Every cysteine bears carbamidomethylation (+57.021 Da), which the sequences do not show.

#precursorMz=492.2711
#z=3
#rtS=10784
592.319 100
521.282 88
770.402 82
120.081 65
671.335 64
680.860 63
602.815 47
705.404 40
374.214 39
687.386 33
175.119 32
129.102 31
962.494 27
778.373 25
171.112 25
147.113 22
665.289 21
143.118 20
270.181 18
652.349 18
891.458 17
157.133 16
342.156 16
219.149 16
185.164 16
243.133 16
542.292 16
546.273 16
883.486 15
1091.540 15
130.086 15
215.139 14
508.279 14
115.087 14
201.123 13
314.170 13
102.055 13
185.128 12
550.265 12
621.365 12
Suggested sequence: KGDVAAEVLAFAQR (99%)
Chemical formula: C65H107N19O20 | Error: -1.7 ppm | Bond coverage: 7 of 13 | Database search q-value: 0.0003 | Measured neutral mass: 1473.791 Da | Residues whose order the peaks leave open: K1-A6, A12-Q13
Fragment matches: y1 +R = 175.119, y3 +AQ = 374.214, y4 +F = 521.282, y5 +A = 592.319, y6 +L = 705.404, b6 = 542.292, b7 +E = 671.335, b8 +V = 770.402, b9 +L = 883.486, internal-LA-CO = 157.133, internal-LA = 185.128, imm(E) = 102.055, imm(F) = 120.081
Probably mixed in: IGVLEALIDKCDK, charge 3, m/z 491.94; its peaks: y1 = 147.113, b2 = 171.112, b3 = 270.181, y4 = 550.265, y5 = 665.289, y6 = 778.373, y7 = 891.458, y8 = 962.494, y9 = 1091.540

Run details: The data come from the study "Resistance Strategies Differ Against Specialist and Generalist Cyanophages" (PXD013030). Protein cleavage by trypsin. How were the spectra acquired? On Q Exactive, using HCD.